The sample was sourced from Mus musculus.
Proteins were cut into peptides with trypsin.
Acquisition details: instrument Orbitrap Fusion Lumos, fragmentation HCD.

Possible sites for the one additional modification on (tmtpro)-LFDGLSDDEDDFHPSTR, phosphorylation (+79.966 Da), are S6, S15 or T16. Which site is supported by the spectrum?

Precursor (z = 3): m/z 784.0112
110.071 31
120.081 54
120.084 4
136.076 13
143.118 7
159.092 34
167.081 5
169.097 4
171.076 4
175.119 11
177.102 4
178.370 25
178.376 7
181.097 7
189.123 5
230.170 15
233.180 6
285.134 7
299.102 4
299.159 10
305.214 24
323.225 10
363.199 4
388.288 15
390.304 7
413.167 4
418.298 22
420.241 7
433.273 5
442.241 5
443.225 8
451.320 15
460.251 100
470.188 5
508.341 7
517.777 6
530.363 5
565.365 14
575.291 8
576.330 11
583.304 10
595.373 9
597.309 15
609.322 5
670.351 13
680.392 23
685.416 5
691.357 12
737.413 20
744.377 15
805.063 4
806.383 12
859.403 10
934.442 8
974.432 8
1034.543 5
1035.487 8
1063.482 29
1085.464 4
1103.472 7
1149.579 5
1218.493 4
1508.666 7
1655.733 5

A fit to y4 at 460.251, y5 at 597.309 and y6 at 744.377 is obtained with S6 and not with S15. What is seen for y4 at 460.251, y5 at 597.309 and y6 at 744.377 fits S6 and does not fit T16. It sits on S6: (tmtpro)-LFDGLS(ph)DDEDDFHPSTR.

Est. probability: 99%
Peak labels: immonium H (110.071); immonium F (120.081); y1 (175.119); int. FH (285.134); y5++ (299.159); cleaved tag (305.214); y3 (363.199); a1 (390.304); b1 (418.298); y4-H2O (442.241); y4-NH3 (443.225); y4 (460.251); b2 (565.365); y5 (597.309); b3 (680.392); b4 (737.413); y6 (744.377); y7 (859.403); y8 (974.432); b7-H3PO4 (1034.543); y9-H2O (1085.464); y9 (1103.472); b8-H3PO4 (1149.579); y10 (1218.493); b11-H3PO4 (1508.666); b12-H3PO4 (1655.733)